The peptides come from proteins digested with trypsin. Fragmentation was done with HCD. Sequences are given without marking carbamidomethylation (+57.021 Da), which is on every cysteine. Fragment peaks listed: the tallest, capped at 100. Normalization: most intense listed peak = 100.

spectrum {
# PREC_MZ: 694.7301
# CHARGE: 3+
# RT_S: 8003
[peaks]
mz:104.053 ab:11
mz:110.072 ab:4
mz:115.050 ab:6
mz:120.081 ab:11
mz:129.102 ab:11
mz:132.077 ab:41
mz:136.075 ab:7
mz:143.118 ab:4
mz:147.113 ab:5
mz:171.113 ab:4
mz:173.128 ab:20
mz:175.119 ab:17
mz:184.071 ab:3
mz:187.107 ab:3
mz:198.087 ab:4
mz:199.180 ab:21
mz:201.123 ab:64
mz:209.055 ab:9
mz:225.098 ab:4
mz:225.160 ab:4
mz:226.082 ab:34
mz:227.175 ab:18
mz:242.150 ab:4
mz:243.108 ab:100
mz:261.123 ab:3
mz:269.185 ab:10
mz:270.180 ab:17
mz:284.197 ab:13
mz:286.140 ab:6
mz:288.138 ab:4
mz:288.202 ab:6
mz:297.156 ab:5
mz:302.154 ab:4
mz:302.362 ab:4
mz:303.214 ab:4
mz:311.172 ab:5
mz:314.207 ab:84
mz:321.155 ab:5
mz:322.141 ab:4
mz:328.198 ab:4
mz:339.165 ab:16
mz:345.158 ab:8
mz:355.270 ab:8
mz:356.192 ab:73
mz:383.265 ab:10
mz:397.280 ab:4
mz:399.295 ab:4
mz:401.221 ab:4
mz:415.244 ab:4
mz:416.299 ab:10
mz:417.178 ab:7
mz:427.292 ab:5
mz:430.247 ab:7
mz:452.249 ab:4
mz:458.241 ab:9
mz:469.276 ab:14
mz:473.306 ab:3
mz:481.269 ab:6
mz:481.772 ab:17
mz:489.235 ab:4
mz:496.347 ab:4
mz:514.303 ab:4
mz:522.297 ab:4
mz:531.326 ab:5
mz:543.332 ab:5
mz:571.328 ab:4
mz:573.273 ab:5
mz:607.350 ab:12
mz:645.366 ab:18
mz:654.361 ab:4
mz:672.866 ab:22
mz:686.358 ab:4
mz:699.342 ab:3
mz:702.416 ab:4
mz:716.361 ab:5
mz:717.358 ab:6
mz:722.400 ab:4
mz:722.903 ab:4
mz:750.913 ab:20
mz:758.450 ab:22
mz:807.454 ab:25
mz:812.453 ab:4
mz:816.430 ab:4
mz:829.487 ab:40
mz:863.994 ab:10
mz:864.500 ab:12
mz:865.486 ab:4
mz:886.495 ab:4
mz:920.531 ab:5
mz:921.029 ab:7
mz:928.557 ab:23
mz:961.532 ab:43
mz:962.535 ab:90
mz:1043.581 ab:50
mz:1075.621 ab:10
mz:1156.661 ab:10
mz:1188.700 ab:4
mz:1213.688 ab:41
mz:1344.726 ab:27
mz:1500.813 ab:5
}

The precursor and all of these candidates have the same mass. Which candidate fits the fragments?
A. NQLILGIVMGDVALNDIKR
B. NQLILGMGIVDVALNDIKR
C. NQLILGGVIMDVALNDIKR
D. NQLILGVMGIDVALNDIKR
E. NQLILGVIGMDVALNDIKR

D, namely NQLILGVMGIDVALNDIKR.

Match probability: 99%
Fragment matches:
mz,ion
104.053,imm M
143.118,int LG-CO
171.113,int LG
175.119,y1
199.180,int LI-CO
225.098,b2-H2O
226.082,b2-NH3
227.175,int LI
242.150,int QL
243.108,b2
270.180,int LGV
284.197,int ILG
286.140,int GID
288.138,int GVM
302.154,int MGI
303.214,y2
328.198,a3
339.165,b3-NH3
345.158,int GVMG
356.192,b3
383.265,int ILGV
397.280,int LILG
401.221,int LGVM
415.244,y7(2+)
416.299,y3
417.178,int MGID
452.249,b4-NH3
469.276,b4
514.303,y4-NH3
522.297,y9(2+)
531.326,y4
607.350,y11(2+)
645.366,y5
672.866,y12(2+)
722.400,y13(2+)
722.903,y13(2+) iso1
750.913,y14(2+)
758.450,y6
807.454,y15(2+)
812.453,y7-NH3
829.487,y7
863.994,y16(2+)
864.500,y16(2+) iso1
920.531,y17(2+)
921.029,y17(2+) iso1
928.557,y8
1043.581,y9
1156.661,y10
1213.688,y11
1344.726,y12
1500.813,y14